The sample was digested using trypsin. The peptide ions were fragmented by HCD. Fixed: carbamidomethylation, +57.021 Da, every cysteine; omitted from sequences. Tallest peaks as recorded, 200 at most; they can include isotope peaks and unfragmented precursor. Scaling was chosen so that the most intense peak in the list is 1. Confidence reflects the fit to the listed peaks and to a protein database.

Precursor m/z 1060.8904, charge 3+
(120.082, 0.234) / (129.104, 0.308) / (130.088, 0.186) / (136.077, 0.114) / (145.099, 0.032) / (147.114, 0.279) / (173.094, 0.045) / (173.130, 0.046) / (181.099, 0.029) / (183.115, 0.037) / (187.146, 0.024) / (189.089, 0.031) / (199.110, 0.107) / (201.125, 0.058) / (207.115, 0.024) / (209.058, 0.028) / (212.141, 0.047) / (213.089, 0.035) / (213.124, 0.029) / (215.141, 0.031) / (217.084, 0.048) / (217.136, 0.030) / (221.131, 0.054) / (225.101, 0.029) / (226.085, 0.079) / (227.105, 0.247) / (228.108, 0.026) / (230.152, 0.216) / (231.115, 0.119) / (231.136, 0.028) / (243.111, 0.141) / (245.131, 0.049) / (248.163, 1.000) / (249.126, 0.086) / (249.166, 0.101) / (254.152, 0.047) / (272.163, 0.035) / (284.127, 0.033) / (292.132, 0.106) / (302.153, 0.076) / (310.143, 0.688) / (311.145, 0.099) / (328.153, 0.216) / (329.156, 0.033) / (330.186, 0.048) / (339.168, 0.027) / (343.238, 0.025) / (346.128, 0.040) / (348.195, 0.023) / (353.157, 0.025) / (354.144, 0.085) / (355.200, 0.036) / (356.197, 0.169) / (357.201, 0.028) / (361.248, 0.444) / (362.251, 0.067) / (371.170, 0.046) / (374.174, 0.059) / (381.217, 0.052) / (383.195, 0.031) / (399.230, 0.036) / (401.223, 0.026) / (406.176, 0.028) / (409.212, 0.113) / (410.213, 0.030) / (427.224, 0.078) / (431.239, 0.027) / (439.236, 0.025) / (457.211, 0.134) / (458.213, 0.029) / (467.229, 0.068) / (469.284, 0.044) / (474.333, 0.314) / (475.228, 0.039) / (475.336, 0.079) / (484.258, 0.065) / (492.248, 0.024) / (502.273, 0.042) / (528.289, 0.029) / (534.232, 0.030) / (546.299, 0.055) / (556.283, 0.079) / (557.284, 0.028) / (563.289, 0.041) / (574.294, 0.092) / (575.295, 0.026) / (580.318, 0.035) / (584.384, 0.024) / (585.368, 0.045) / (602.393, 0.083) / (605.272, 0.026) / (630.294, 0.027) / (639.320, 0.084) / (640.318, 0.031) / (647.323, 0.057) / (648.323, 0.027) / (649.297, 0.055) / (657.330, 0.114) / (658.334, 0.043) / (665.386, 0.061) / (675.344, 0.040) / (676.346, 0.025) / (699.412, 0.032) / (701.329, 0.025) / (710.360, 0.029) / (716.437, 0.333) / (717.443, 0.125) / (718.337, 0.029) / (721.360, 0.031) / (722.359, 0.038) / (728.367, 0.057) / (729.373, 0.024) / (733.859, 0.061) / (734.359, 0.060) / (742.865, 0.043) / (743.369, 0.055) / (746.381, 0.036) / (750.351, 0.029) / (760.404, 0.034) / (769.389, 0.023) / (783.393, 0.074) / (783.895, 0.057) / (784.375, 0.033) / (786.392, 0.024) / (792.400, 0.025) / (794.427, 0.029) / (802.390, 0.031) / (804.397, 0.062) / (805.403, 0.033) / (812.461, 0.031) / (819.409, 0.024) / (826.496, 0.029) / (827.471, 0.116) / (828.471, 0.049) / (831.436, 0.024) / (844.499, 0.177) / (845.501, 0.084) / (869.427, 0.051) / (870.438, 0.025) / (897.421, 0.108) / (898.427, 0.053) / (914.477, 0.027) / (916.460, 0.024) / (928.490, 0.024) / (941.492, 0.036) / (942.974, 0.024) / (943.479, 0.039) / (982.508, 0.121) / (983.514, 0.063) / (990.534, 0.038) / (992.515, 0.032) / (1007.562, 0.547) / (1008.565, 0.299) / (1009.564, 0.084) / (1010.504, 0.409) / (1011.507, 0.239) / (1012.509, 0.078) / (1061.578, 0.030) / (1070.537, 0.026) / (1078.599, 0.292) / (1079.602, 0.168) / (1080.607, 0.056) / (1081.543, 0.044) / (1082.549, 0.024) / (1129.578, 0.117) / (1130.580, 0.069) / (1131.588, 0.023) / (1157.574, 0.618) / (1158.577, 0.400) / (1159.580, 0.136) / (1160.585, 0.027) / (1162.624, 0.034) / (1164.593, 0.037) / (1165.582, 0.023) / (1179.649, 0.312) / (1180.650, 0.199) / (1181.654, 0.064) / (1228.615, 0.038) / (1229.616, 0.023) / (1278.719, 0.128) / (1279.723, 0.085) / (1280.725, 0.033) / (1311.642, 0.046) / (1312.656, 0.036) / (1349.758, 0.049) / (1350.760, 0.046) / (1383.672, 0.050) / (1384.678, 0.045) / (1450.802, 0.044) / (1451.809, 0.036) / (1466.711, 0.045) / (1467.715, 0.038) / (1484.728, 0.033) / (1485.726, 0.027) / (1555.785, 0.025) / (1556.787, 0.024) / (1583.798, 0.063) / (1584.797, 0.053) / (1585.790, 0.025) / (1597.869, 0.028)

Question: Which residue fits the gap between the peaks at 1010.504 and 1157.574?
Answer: The interval measures 147.070 and matches phenylalanine (F), residue mass 147.068.

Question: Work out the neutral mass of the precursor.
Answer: The neutral mass is 3179.649 Da, from (m/z − 1.00728) × 3.

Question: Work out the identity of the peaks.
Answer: 147.114 y1, 248.163 y2, 361.248 y3, 474.333 y4, 602.393 y5, 716.437 y6, 844.499 y7, 1007.562 y8, 1078.599 y9, 1179.649 y10, 1278.719 y11, 1349.758 y12, 1450.802 y13, 1597.869 y14, 217.084 b2, 346.128 b3, 649.297 b5, 750.351 b6, 897.421 b7, 1010.504 b8, 1157.574 b9, 1383.672 b11, 1484.728 b12, 742.865 b12++, 1583.798 b13, 792.400 b13++, 916.460 b15++, 129.104 y1-H2O, 130.088 y1-NH3, 230.152 y2-H2O, 231.136 y2-NH3, 343.238 y3-H2O, 584.384 y5-H2O, 585.368 y5-NH3, 699.412 y6-NH3, 827.471 y7-NH3, 990.534 y8-NH3, 1162.624 y10-NH3, 1466.711 b12-H2O, 733.859 b12-H2O++, 783.393 b13-H2O++, 942.974 b16-H2O++, 992.515 b17-H2O++, 189.089 a2, 722.359 a6, 869.427 a7, 982.508 a8, 1129.578 a9, 1555.785 a13, 145.099 int TA-CO, 173.094 int TA, 173.130 int TV-CO, 183.115 int TV-H2O, 187.146 int IT-CO, 199.110 int PE-CO, 201.125 int TV, 215.141 int IT, 217.136 int FP-CO, 221.131 int TF-CO, 227.105 int PE, 231.115 int TF-H2O, 243.111 int QN, 245.131 int FP, 249.126 int TF, 254.152 int TAV-H2O, 272.163 int TAV, 292.132 int YQ, 310.143 int PET-H2O, 328.153 int PET, 330.186 int TVF-H2O, 348.195 int TVF, 356.197 int NQL, 371.170 int QNQ, 374.174 int FPE, 406.176 int YQN, 427.224 int PETV, 469.284 int NQLI, 484.258 int QNQL, 574.294 int PETVF, 675.344 int PETVFT, 120.082 immonium F, 136.077 immonium Y, 228.108 int PE 13C, 249.166 y2 13C, 311.145 int PET-H2O 13C, 329.156 int PET 13C, 357.201 int NQL 13C, 362.251 y3 13C, 475.336 y4 13C, 575.295 int PETVF 13C, 676.346 int PETVFT 13C, 717.443 y6 13C, 734.359 b12-H2O++ 13C, 743.369 b12++ 13C, 783.895 b13-H2O++ 13C, 828.471 y7-NH3 13C, 845.501 y7 13C, 870.438 a7 13C, 898.427 b7 13C, 943.479 b16-H2O++ 13C, 983.514 a8 13C, 1008.565 y8 13C, 1009.564 y8 13C2, 1011.507 b8 13C, 1012.509 b8 13C2, 1079.602 y9 13C, 1080.607 y9 13C2, 1130.580 a9 13C, 1131.588 a9 13C2, 1158.577 b9 13C, 1159.580 b9 13C2, 1160.585 b9 13C3, 1180.650 y10 13C, 1181.654 y10 13C2, 1279.723 y11 13C, 1280.725 y11 13C2, 1350.760 y12 13C, 1384.678 b11 13C, 1451.809 y13 13C, 1467.715 b12-H2O 13C, 1485.726 b12 13C, 1556.787 a13 13C, 1584.797 b13 13C, 1585.790 b13 13C2

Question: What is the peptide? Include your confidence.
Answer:
* SEEFRTFIFPETVFTAVTAYQNQLITK: 99%